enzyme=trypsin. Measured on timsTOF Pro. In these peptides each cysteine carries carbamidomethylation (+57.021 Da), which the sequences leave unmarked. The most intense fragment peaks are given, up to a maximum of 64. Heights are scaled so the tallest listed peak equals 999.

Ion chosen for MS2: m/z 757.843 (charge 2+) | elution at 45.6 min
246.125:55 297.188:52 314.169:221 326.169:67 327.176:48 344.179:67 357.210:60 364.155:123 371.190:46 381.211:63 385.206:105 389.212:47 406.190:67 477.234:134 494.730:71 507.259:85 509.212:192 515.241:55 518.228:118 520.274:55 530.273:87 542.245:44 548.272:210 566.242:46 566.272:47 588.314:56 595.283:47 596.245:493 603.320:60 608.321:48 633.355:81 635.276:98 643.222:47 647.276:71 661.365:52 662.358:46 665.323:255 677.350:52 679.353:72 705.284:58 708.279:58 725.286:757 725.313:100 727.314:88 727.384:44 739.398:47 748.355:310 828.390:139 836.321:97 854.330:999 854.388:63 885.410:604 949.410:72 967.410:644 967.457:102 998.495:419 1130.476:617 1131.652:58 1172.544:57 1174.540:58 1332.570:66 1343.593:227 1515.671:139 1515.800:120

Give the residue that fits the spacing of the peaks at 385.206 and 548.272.
The step is 163.066; tyrosine (Y) has residue mass 163.063 and matches it.

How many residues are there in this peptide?
The peptide has 13 residues.

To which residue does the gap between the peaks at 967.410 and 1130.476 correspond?
Spacing 163.066 -> tyrosine (Y), residue mass 163.063.

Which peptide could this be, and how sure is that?
ALAEYLEESSSCR
Probability: 0.99

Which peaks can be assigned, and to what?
{"internal-LAE": 314.17, "a4+": 357.21, "b4+": 385.21, "internal-LAEY": 477.23, "y4+": 509.21, "a5+": 520.27, "b5+": 548.27, "y5+": 596.25, "y6+": 725.29, "y7-H2O+": 836.32, "y7+": 854.33, "y8-H2O+": 949.41, "y8+": 967.41, "y9+": 1130.48}

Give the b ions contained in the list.
b4 and b5.

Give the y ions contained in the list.
y4, y5, y6, y7, y8 and y9.

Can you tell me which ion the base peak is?
The ion observed at m/z 854.330 is y7+. It represents the last 7 residues (EESSSCR), charge 1+.